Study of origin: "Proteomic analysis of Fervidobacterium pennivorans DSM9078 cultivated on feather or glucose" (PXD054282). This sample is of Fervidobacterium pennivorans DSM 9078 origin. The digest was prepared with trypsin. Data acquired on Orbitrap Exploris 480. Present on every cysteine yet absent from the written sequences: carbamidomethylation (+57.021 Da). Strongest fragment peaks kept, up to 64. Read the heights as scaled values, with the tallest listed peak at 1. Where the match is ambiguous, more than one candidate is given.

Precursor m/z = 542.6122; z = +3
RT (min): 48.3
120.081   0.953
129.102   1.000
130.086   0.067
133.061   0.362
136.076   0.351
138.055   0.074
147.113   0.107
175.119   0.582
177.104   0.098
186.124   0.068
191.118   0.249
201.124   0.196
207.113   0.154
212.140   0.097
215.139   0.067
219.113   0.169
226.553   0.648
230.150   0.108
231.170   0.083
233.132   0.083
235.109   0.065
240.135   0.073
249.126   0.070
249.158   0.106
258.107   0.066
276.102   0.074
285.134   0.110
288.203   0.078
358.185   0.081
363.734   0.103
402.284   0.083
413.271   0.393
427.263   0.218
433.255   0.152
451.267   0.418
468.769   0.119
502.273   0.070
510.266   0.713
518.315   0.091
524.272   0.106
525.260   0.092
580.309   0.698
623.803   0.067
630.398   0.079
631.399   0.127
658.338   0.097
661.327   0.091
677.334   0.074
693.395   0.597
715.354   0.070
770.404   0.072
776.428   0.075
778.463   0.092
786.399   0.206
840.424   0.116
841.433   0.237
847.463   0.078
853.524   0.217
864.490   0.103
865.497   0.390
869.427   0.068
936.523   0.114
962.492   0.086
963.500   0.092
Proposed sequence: TKQEIDAM[Oxidation]IEYIR
P(correct): 99%
PTMs: oxidation on M8
Calculated mass: 1624.8131 Da
Precursor error: +1.1 ppm
Explained intensity: 30%
Backbone bonds with an ion: 8 of 12
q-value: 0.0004
Protein: L-lysine 2,3-aminomutase (Ferpe_0541, H9UAY6)
Residues: 148-160
Precursor neutral mass: 1624.815 Da
Residues whose order the peaks leave open: T1-K2, Q3-D6
Peak assignments: 175.119 = y1 | 288.203 = y2 | 451.267 = y3 | 580.309 = y4 | 693.395 = y5 | 840.424 = y6 | 230.150 = b2 | 358.185 = b6(2+) | 786.399 = b7 | 433.255 = y3-H2O | 776.428 = y6-CH4SO | 847.463 = y7-CH4SO | 962.492 = y8-CH4SO | 212.140 = b2-H2O | 136.076 = Y immonium | 963.500 = y8-CH4SO isotope